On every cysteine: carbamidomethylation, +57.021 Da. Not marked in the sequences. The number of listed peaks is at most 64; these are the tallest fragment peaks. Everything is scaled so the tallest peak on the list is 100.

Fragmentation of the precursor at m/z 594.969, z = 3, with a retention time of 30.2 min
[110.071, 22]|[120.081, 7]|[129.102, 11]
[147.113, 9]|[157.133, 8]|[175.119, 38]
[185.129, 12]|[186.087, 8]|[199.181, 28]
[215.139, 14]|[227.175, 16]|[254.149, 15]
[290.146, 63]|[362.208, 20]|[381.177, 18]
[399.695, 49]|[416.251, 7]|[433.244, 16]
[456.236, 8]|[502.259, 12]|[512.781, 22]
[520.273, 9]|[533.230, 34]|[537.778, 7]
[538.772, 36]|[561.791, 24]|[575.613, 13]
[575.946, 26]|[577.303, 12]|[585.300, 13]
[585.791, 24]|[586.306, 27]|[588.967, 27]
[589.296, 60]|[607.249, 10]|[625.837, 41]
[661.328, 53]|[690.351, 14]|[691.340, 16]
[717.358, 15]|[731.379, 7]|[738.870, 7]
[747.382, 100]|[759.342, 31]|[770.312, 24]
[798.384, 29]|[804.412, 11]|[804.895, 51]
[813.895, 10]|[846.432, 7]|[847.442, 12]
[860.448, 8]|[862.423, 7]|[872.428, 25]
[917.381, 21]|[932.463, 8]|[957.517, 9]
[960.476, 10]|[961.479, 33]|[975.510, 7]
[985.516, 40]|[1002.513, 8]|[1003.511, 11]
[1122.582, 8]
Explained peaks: 175.119 y_1 +R | 290.146 y_2 +D | 533.230 y_4 +QD | 661.328 y_5 +K | 798.384 y_6 +H | 399.695 y_6++ | 456.236 y_7++ +L | 512.781 y_8++ +L | 577.303 y_9++ +E | 813.895 y_12++ +YYF | 759.342 b_5 | 872.428 b_6 +L | 985.516 b_7 +L | 1122.582 b_8 +H | 561.791 b_8++ | 625.837 b_9++ +K | 747.382 b_11++ +QD | 804.895 b_12++ +D | 738.870 b_11-NH3++ | 957.517 a_7 | 588.967 precursor-H2O+++ | 589.296 precursor-NH3+++ | 199.181 internal LL-CO | 227.175 internal LL | 110.071 imm. H | 120.081 imm. F
Likeliest peptide: RYYFELLHKQDDR (confident, 99%)
Theoretical neutral mass: 1781.8849 Da
Bond coverage: 9 of 12
Measured neutral mass: 1781.885 Da

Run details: Recorded for this sample: run type: standard. Ion dissociation was performed by HCD. The peptides are synthetic standards.